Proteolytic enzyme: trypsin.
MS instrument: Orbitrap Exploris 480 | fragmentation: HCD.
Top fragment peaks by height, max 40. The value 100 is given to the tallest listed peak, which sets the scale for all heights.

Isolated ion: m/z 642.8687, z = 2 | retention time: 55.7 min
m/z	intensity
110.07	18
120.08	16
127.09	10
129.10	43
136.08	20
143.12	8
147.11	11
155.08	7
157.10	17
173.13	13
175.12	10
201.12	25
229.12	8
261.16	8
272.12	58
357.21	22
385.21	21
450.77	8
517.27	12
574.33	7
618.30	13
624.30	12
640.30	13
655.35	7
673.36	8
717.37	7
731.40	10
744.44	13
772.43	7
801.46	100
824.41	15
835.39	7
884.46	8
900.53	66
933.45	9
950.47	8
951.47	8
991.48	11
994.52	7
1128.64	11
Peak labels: {"a(2)": 129.10, "y(1)": 147.11, "b(2)": 157.10, "DI-CO internal": 201.12, "DI internal": 229.12, "b(3)": 272.12, "a(4)": 357.21, "b(4)": 385.21, "y(9) 2+": 450.77, "y(5)": 574.33, "y(7)": 744.44, "y(8)": 801.46, "y(9)": 900.53, "y(11)": 1128.64}
Peptide call: GVDIVGAVVRGDK, 99%
Mods: none; Molecular formula: C55H97N17O18; Error: +2.4 ppm; Intensity explained: 60%; Bonds covered: 7 of 12; Measured neutral mass: 1283.723 Da